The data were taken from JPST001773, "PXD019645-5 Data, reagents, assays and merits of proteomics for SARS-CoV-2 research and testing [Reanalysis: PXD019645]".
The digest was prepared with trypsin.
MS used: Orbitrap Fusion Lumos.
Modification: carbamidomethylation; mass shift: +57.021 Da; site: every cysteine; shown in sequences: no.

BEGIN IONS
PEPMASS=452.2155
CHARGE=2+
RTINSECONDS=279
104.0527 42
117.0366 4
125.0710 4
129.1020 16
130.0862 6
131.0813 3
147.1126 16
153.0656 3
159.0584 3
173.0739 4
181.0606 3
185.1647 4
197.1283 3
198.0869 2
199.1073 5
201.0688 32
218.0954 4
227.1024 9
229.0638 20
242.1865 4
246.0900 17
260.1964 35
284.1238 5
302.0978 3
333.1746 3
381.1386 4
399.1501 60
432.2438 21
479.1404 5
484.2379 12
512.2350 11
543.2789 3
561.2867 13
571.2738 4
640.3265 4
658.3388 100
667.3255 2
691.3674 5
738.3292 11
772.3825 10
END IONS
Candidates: {"MNPEGDIK": "99%"}
Modifications: none
Chemical formula: C37H62N10O14S
Calculated mass: 902.4168 Da
Mass error: -0.4 ppm
Intensity explained: 79%
Cleavages seen: 6 of 7
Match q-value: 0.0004
Assigned peaks:
658.3388  y6
399.1501  int. PEGD
104.0527  M immonium
260.1964  y2
432.2438  y4
229.0638  b2-NH3
246.0900  b2
147.1126  y1
129.1020  y1-H2O
561.2867  y5
512.2350  int. PEGDI
772.3825  y7
227.1024  int. PE
130.0862  y1-NH3
199.1073  int. PE-CO
284.1238  int. PEG
218.0954  a2
640.3265  y6-H2O
242.1865  y2-H2O
302.0978  int. EGD
543.2789  y5-H2O